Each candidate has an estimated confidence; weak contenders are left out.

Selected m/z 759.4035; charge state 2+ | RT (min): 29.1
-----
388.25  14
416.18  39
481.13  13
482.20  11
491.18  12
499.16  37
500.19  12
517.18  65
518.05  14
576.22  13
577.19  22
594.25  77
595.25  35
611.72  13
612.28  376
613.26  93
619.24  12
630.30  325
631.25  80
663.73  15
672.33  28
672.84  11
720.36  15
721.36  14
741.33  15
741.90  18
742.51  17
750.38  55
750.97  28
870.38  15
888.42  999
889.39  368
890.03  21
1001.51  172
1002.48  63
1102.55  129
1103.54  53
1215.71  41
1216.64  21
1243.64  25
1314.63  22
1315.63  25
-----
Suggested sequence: SSQLTLPATQCLAGK (0.99)
PTMs: none
Theoretical neutral mass: 1516.7919 Da
Error: +0.3 ppm
Bond coverage: 9 of 14
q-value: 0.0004
Source protein: Immunoglobulin heavy constant alpha 1 (IGHA1, P01876)
Position in protein: 67-81
Taxon: Homo sapiens
Specificity: one end was not made by the enzyme
Order taken from the database: P7-T9, C11-L12, G14-K15
What each peak is: 491.18 y5 | 619.24 y6 | 888.42 y9 | 1001.51 y10 | 1102.55 y11 | 1215.71 y12 | 672.33 y13++ | 416.18 b4 | 517.18 b5 | 630.30 b6 | 1243.64 b12 | 1314.63 b13 | 870.38 y9-H2O | 499.16 b5-H2O | 612.28 b6-H2O | 750.38 parent-H2O++ | 518.05 b5 isotope | 631.25 b6 isotope | 889.39 y9 isotope | 1002.48 y10 isotope | 1103.54 y11 isotope | 1216.64 y12 isotope

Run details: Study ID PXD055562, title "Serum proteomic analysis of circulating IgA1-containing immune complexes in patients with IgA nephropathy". The sample material stems from Homo sapiens. Cleavage enzyme: trypsin. MS/MS acquired on LTQ Orbitrap Velos. Fragment masses are of low resolution, good to about 0.5 m/z.